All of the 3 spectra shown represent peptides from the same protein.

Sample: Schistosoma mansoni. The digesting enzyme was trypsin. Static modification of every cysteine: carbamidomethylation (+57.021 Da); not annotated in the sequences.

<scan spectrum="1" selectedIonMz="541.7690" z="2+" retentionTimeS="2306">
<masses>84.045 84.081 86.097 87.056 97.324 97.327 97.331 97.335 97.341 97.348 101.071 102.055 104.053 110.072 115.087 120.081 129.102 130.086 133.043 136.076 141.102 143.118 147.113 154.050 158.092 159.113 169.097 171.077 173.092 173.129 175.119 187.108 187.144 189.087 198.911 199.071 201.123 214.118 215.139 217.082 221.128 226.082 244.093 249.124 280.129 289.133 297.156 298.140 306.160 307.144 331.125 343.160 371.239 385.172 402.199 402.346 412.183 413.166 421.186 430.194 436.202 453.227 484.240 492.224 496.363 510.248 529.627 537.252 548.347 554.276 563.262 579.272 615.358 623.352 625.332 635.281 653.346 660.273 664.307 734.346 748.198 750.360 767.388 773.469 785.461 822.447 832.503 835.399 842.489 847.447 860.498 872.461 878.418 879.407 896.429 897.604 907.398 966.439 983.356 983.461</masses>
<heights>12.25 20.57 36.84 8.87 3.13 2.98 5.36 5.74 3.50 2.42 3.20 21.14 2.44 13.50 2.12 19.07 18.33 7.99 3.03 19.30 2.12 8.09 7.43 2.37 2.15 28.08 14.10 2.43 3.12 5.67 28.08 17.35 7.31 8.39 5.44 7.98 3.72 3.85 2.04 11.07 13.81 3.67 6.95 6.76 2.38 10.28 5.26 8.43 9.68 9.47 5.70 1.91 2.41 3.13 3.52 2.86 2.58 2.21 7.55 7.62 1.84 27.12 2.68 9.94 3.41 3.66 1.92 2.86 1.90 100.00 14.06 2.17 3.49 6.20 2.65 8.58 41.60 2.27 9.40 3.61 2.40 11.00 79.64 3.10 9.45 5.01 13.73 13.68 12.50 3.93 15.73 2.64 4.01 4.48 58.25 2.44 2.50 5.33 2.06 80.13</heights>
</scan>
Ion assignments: 554.276 = y4+, 983.461 = y8+, 767.388 = y6+, 896.429 = y7+, 653.346 = y5+, 159.113 = a2+, 175.119 = y1+, 453.227 = y3+, 102.055 = immonium E, 120.081 = immonium F, 187.108 = b2+, 169.097 = b2-H2O+, 221.128 = TF-CO internal, 84.045 = immonium E-H2O, 217.082 = SE internal, 750.360 = y6-NH3+, 289.133 = y2-NH3+, 306.160 = y2+, 87.056 = immonium N, 298.140 = b3-H2O+, 189.087 = SE-CO internal, 199.071 = SE-H2O internal, 430.194 = b4+, 244.093 = EN internal, 249.124 = TF internal, 331.125 = SEN internal, 173.129 = VT-CO internal, 966.439 = y8-NH3+, 879.407 = y7-NH3+, 878.418 = y7-H2O+, 214.118 = NV internal, 201.123 = VT internal, 226.082 = EN-H2O internal, 402.199 = a4+, 537.252 = y4-NH3+, 412.183 = b4-H2O+, 104.053 = immonium M, 413.166 = b4-NH3+, 158.092 = y1-NH3+, 343.160 = ENV internal, 436.202 = y3-NH3+
Shortlist:
* VSENVTFMR (secure, 99%)

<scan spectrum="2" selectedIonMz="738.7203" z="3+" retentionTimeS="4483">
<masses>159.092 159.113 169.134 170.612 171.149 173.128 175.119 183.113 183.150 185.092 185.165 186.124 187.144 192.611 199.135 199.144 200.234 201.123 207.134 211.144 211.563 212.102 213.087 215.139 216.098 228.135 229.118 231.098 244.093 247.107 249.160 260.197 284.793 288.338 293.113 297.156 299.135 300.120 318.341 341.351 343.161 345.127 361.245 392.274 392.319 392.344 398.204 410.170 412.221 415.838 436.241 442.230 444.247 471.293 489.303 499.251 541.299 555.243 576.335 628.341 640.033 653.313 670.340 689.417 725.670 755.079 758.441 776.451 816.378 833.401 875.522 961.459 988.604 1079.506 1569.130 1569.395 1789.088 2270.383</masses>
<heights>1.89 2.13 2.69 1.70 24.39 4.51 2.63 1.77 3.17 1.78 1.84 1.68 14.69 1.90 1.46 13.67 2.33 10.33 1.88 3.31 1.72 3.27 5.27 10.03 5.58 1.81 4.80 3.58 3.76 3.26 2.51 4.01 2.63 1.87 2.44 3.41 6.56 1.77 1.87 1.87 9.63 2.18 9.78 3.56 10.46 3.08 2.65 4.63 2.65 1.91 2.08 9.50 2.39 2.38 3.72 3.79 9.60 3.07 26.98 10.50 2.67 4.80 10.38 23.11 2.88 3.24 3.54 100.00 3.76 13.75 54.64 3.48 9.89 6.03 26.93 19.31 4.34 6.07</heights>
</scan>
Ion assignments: 776.451 = y7+, 875.522 = y8+, 576.335 = y5+, 171.149 = a2+, 689.417 = y6+, 187.144 = TL-CO internal, 833.401 = b7+, 199.144 = b2+, 670.340 = b6+, 201.123 = SL internal, 215.139 = TL internal, 988.604 = y9+, 361.245 = y3+, 343.161 = VEN internal, 541.299 = b5+, 442.230 = b4+, 1079.506 = b9-H2O+, 216.098 = SQ internal, 213.087 = TE-H2O internal, 229.118 = VE internal, 653.313 = b6-NH3+, 173.128 = SL-CO internal, 260.197 = y2+, 816.378 = b7-NH3+, 244.093 = EN internal, 489.303 = y4+, 231.098 = TE internal, 758.441 = y7-H2O+, 555.243 = VEYY internal, 293.113 = EY internal, 471.293 = y4-H2O+, 183.113 = SL-H2O internal
Shortlist:
* VVENVEYYTELVSLSQTLK (secure, 99%)

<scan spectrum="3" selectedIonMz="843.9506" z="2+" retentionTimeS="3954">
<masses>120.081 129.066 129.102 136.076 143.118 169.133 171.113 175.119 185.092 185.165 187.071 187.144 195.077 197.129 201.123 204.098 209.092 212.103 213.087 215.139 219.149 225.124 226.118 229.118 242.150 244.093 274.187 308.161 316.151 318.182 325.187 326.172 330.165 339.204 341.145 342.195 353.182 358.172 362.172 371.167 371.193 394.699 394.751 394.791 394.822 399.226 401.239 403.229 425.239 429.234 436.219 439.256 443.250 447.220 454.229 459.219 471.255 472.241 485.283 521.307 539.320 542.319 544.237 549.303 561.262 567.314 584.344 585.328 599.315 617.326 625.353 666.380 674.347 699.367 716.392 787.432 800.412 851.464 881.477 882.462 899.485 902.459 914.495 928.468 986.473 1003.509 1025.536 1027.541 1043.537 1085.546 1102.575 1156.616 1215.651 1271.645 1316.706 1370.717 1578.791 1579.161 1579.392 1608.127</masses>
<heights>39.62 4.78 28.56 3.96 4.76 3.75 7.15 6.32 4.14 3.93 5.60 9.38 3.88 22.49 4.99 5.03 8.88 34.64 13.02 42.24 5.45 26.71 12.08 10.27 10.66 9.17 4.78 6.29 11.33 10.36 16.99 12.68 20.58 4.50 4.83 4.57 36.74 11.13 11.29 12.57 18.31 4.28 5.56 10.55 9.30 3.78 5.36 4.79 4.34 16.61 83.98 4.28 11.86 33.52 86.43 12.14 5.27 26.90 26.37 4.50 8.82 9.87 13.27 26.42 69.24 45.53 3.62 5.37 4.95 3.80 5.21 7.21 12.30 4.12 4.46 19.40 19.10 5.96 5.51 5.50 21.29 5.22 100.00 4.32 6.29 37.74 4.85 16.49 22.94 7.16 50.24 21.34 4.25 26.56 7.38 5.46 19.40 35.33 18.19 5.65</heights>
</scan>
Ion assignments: 454.229 = b4-H2O+, 561.262 = y5+, 1102.575 = y10+, 567.314 = b5-H2O+, 215.139 = a2+, 1003.509 = y9+, 353.182 = b3-H2O+, 447.220 = y4+, 472.241 = b4+, 225.124 = b2-H2O+, 330.165 = TDL internal, 787.432 = y7+, 371.193 = b3+, 429.234 = IVTD internal, 544.237 = y5-NH3+, 674.347 = y6+, 443.250 = TDLI internal, 316.151 = VTD internal, 358.172 = NKD internal, 1316.706 = y12+, 666.380 = b6-H2O+, 1085.546 = y10-NH3+, 986.473 = y9-NH3+, 187.071 = y2-NH3+, 882.462 = b8-H2O+, 585.328 = b5+, 471.255 = INKD internal, 902.459 = y8+, 204.098 = y2+, 1215.651 = y11+
Shortlist:
* ELQTIVTDLINKDQG (secure, 99%)

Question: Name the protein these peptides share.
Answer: Alpha-1,3/1,6-mannosyltransferase ALG2 (G4VG79).

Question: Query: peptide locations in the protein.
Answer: VVENVEYYTELVSLSQTLK (282-300), VSENVTFMR (301-309), ELQTIVTDLINKDQG (419-433).

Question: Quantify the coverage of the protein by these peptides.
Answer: Coverage 10% (43/433 residues).